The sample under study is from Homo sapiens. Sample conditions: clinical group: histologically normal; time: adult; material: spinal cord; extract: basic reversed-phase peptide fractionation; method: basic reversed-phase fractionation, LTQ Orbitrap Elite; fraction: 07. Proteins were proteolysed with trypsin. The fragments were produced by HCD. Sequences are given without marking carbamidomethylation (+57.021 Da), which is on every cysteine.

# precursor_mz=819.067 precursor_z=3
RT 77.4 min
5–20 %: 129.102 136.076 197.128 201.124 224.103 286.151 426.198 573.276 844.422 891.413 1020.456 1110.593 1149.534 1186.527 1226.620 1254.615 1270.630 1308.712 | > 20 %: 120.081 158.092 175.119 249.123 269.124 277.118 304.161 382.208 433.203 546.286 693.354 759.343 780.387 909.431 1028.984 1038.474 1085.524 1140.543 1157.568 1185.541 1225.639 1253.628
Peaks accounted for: 175.119 y1 +R; 304.161 y2 +E; 433.203 y3 +E; 546.286 y4 +I; 693.354 y5 +F; 780.387 y6 +S; 909.431 y7 +E; 1038.474 y8 +E; 1185.541 y9 +F; 1028.984 y17^2; 1085.524 y18^2 +L; 286.151 b2 +R[Deamidated]Q; 1157.568 b10; 158.092 y1-NH3; 891.413 y7-H2O; 1020.456 y8-H2O; 269.124 b2-NH3; 382.208 b3-NH3; 1140.543 b10-NH3; 1253.628 b11-NH3; 249.123 int FE-CO; 277.118 int FE; 573.276 int PFRGD; 120.081 Imm-F
Candidates: {"R[Deamidated]QLPFRGDEGIFEESFIEER": "very strong"}
Molecular formula: C109H163N29O36
Monoisotopic mass: 2454.1816 Da
Bond coverage: 12 of 19
Observed mass: 2454.179 Da
Residues the ladder does not order: R1-Q2, P4-G10